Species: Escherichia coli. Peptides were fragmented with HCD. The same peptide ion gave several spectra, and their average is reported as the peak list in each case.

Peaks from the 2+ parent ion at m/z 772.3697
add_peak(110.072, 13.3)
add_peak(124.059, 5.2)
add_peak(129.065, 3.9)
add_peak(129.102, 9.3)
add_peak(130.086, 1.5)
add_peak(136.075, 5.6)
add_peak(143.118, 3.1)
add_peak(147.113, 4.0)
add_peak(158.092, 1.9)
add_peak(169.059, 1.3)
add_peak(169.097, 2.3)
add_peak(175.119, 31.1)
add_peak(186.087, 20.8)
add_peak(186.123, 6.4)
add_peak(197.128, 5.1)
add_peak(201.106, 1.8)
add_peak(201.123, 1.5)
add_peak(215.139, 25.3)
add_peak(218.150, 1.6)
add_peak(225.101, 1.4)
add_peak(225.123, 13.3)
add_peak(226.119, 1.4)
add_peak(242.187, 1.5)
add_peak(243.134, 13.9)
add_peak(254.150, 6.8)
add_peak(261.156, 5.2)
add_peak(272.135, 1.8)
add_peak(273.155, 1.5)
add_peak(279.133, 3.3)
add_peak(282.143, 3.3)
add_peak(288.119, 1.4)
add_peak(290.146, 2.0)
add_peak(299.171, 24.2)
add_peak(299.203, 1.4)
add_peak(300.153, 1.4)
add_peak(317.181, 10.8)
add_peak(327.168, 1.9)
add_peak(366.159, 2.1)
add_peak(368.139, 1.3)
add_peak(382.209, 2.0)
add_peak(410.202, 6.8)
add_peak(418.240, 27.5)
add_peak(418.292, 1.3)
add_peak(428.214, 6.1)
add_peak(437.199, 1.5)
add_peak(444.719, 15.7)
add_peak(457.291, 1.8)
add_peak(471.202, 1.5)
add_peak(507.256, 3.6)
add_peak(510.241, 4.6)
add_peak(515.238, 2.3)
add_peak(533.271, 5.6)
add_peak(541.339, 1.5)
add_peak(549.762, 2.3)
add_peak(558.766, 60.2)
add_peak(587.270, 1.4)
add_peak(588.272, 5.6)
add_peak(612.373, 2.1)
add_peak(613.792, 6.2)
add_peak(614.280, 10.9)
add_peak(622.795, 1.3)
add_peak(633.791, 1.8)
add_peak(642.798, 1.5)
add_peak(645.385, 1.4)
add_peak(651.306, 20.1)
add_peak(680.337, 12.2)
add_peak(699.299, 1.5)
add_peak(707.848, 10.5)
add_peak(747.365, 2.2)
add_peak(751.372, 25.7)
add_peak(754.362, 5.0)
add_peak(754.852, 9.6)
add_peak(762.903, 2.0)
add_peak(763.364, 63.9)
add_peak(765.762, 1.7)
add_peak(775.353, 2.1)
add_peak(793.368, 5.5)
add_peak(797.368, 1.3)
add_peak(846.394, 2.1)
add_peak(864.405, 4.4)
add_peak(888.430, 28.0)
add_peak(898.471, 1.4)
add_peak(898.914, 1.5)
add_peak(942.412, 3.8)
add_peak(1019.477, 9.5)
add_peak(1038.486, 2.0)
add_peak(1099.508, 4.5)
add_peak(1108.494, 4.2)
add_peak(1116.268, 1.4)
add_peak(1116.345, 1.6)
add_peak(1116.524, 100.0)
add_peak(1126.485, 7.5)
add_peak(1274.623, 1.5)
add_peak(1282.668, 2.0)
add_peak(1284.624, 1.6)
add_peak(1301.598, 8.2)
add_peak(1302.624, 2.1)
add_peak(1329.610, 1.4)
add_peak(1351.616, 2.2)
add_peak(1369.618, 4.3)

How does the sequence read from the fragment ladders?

The precursor appears at m/z 772.3697 with charge 2+; its neutral mass is 1542.725 Da.

y series from the C-terminal end, starting value H2O + H+ (19.018):
y1 175.119: +156.101 = R
y2 290.146: +115.027 = D
y3 418.240: +128.094 = K
y4 533.271: +115.031 = D
y5 680.337: +147.066 = F
y6 751.372: +71.035 = A
y7 888.430: +137.058 = H
y8 1019.477: +131.047 = M
y9 1116.524: +97.047 = P
y11 1301.598: +185.074 = a gap that fits A + N, or G + Q (order open)
What is left from the last y ion to MH+: 242.13 = a gap that fits E + L/I, or K + N (order open)

For the b series, read from the N-terminus and start from a proton (1.007):
b2 243.134: +242.127 = a gap that fits E + L/I, or K + N (order open)
b3 300.153: +57.019 = G
b4 428.214: +128.061 = Q
b? 793.368: +365.154 = residues left unassigned
b? 864.405: +71.037 = A
b? 1369.618: +505.213 = residues left unassigned
Difference between MH+ less water and the last b ion: 156.10 = R

From these steps alone: [242.127]GQPMHAFDKDR.

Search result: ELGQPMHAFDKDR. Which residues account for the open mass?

242.127 = EL (calculated 242.127)
Whole peptide: calculated 1542.725 Da, measured 1542.725.

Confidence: 99%
Explained peaks:
175.119,y1
290.146,y2
418.240,y3
533.271,y4
680.337,y5
751.372,y6
888.430,y7
444.719,y7²⁺
1019.477,y8
510.241,y8²⁺
1116.524,y9
558.766,y9²⁺
622.795,y10²⁺
1301.598,y11
651.306,y11²⁺
707.848,y12²⁺
243.134,b2
300.153,b3
428.214,b4
793.368,b7
864.405,b8
1369.618,b12
158.092,y1-NH3
272.135,y2-H2O
549.762,y9-H2O²⁺
613.792,y10-H2O²⁺
614.280,y10-NH3²⁺
642.798,y11-NH3²⁺
225.123,b2-H2O
282.143,b3-H2O
410.202,b4-H2O
507.256,b5-H2O
775.353,b7-H2O
846.394,b8-H2O
1108.494,b10-H2O
1351.616,b12-H2O
215.139,a2
763.364,p-H2O²⁺
186.087,GQ internal
226.119,QP internal
299.171,LGQ internal
366.159,PMH internal
437.199,PMHA internal
471.202,HAFD internal
699.299,PMHAFD internal
110.072,immonium H